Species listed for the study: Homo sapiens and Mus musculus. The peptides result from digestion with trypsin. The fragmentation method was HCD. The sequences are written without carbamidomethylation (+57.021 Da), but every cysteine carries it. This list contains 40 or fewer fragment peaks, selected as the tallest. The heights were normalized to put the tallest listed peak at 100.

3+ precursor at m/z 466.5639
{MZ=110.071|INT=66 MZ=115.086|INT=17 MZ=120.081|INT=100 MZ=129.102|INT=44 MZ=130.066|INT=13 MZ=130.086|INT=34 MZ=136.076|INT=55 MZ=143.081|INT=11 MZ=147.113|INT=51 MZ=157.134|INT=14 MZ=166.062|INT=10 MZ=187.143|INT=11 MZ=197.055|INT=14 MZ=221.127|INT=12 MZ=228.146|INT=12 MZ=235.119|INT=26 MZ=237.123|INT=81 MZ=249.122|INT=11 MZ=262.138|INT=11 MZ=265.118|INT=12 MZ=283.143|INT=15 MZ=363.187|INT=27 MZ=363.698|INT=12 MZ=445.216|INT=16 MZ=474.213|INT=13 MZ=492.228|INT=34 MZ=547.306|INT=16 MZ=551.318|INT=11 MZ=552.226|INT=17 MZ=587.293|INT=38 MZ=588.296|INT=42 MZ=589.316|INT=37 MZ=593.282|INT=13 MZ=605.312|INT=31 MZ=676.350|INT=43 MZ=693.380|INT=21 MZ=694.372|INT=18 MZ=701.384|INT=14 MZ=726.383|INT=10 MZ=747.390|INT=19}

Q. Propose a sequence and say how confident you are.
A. {"FTTSDVAAIETDK": "firm, 99%"}

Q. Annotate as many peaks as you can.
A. imm F 120.081 | y1 147.113 | y1-18 129.102 | y6 676.350 | y1-17 130.086 | y4 492.228 | y5 605.312 | y3 363.187 | y7 747.390 | b5 552.226 | int. AA-28 115.086 | y4-18 474.213 | a2 221.127 | y2 262.138 | int. AA 143.081 | b2 249.122

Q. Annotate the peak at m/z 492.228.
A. That peak, m/z 492.228, is y4: the last 4 residues (ETDK), charge 1+.

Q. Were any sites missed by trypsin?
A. Zero.